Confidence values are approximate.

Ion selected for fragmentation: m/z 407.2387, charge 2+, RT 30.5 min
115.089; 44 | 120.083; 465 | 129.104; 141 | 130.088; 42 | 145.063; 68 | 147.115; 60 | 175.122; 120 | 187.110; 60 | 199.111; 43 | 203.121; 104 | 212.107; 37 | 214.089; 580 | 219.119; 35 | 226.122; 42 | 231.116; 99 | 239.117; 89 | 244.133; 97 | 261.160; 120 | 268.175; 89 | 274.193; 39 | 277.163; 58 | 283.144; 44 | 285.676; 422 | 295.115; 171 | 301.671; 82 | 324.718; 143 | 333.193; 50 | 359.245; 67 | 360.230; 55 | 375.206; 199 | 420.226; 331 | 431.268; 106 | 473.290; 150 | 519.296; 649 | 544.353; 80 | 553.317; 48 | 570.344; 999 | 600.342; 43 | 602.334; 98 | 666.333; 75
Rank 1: SGVPNAIR
How sure: firm
Formula: C34H60N12O11
Calculated monoisotopic mass: 812.4505 Da
Matched intensity: 34%
Bonds covered: 5 of 7
Precursor neutral mass: 812.463 Da
Assigned peaks: 145.06 b2, 175.12 y1, 226.12 b3-H2O, 244.13 b3, 277.16 y5-NH3(2+), 283.14 PNA internal, 285.68 y5(2+), 359.25 y3, 473.29 y4, 553.32 y5-NH3, 570.34 y5
Apparently also in the isolation window: FM(+15.99)VSTGR (2+), giving 295.12 b2, 333.19 y3, 420.23 y4, 519.30 y5, 666.33 y6

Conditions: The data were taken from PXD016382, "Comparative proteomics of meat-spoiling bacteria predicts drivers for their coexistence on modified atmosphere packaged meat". Conditions of this sample: material: bacterial cells; medium: meat simulation medium; time: exponential growth phase. Digestion protease: trypsin. Acquired on Q Exactive HF-X with HCD.